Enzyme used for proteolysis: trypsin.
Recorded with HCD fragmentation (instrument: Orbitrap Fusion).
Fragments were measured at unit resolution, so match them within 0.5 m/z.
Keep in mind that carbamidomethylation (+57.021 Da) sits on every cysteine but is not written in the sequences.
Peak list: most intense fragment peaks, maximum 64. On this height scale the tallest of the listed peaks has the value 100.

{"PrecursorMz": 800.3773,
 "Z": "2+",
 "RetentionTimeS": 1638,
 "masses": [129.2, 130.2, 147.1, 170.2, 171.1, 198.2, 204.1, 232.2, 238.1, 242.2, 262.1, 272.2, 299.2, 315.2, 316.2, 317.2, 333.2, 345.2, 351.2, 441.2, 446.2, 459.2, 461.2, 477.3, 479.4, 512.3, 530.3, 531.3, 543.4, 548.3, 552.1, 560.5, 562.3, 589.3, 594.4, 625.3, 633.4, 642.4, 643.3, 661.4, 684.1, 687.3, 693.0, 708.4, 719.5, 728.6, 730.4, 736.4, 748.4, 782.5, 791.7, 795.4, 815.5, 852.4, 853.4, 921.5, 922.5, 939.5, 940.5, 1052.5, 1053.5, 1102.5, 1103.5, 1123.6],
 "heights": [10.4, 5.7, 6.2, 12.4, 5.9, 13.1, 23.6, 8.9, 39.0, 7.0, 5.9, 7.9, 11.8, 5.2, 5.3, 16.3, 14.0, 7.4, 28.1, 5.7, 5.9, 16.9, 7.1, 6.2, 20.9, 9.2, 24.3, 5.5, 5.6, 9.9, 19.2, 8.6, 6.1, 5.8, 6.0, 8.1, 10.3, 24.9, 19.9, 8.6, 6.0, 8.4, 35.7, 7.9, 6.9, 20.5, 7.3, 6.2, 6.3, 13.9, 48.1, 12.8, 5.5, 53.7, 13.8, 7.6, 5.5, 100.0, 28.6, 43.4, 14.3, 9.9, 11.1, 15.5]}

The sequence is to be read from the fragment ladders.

Since the precursor at m/z 800.3773 has charge 2+, its neutral mass is 1598.740 Da.

From a start of water plus a proton (19.018), the y ions read from the C-terminal end:
y1 147.1: +128.1 = K/Q
y2 204.1: +57.0 = G
y3 351.2: +147.1 = F
y4 479.4: +128.2 = K/Q
y5 594.4: +115.0 = D
y6 708.4: +114.0 = N
y7 795.4: +87.0 = S
y8 852.4: +57.0 = G
y9 939.5: +87.1 = S
y10 1052.5: +113.0 = L/I
y11 1123.6: +71.1 = A
From: last y ion; to: whole peptide (MH+); difference: 476.1 = a stretch that the mass alone does not identify

b-ion ladder, read starting at the N-terminus, from a single proton (1.007):
b 317.2: +316.2 = maybe C(+57.02) + R; order not shown
b 477.3: +160.1 = C(+57.02)
b 548.3: +71.0 = A
b 661.4: +113.1 = L/I
b 748.4: +87.0 = S

Together the steps give [316.2 Da]CALSGSND(K/Q)FG(K/Q), with each open stretch written as its mass. I and L are not distinguished.

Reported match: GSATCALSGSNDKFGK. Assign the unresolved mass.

316.2 Da is GSAT, whose residues add up to 316.138.
Calculated mass 1598.736 Da; observed 1598.740 Da.

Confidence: secure, 99%
Annotated peaks: 939.5 is y9, 852.4 is y8, 791.7 is precursor-H2O 2+, 1052.5 is y10, 693.0 is y13 2+, 940.5 is y9 isotope, 351.2 is y3, 642.4 is y12 2+, 530.3 is b6-H2O, 204.1 is y2, 479.4 is y4, 728.6 is y14 2+, 459.2 is b5-H2O, 317.2 is b4, 1123.6 is y11, 1053.5 is y10 isotope, 333.2 is y3-H2O, 853.4 is y8 isotope, 198.2 is b3-H2O, 795.4 is y7, 299.2 is b4-H2O, 1103.5 is b12-H2O, 129.2 is y1-H2O, 633.4 is a7 or y12-H2O 2+, 548.3 is b6, 661.4 is b7, 625.3 is b13 2+, 708.4 is y6, 921.5 is y9-H2O, 730.4 is b8-H2O, 748.4 is b8, 147.1 is y1, 477.3 is b5, 562.3 is y11 2+, 594.4 is y5, 531.3 is b6-H2O isotope